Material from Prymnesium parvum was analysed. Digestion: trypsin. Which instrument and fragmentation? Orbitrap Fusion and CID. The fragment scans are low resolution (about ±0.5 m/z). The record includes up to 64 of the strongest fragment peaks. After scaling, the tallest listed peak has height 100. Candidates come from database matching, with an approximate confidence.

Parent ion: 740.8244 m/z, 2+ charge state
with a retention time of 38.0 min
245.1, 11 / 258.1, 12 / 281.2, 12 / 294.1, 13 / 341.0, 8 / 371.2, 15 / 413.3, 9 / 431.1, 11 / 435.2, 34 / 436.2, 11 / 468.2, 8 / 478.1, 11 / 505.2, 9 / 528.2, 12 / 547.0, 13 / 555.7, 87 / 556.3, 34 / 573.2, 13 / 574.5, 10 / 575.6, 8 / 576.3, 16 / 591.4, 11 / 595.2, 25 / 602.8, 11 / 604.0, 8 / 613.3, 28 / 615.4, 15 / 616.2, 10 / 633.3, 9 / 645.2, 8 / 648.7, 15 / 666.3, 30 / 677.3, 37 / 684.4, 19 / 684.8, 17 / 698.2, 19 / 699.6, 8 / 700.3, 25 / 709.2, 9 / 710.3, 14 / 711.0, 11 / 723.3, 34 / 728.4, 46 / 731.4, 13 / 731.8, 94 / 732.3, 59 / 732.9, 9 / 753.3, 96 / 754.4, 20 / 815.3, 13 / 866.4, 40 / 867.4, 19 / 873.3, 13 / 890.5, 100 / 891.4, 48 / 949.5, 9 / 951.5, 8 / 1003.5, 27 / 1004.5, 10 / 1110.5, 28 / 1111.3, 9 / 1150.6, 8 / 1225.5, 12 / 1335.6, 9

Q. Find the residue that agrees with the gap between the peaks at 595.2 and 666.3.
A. The gap comes to 71.1. The residue that fits is alanine (A), residue mass 71.0.

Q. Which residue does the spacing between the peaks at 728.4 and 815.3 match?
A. The residue mass of serine (S) is 87.0, which matches the gap of 86.9.

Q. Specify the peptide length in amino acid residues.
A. It has 15 residues.

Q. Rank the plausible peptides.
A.
#1 AGSDFLHSAC[Carbamidomethyl]SGGSK, 0.99

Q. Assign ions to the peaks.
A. y5+ 435.2, y5+ isotope 436.2, b5+ 478.1, b6-H2O+ 573.2, b6+ 591.4, y6+ 595.2, y12++ 633.3, y7+ 666.3, a7+ 700.3, b7-H2O+ 710.3, b7+ 728.4, precursor-H2O++ 731.8, y8+ 753.3, y8+ isotope 754.4, b8+ 815.3, y9+ 890.5, y9+ isotope 891.4, y10+ 1003.5, y10+ isotope 1004.5, y11+ 1150.6, y13-NH3+ 1335.6

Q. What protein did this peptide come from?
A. Ion transport domain-containing protein (AB1Y20_010086, A0AB34K3W2), residues 544 to 558; the same sequence is also encoded elsewhere (other genes: 1).

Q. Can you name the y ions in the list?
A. y5, y6, y7, y8, y9, y10, y11 and y12.

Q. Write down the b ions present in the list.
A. b5, b6, b7 and b8.

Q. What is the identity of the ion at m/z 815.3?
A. m/z 815.3, ion b8+, the first 8 residues (AGSDFLHS), charge 1+.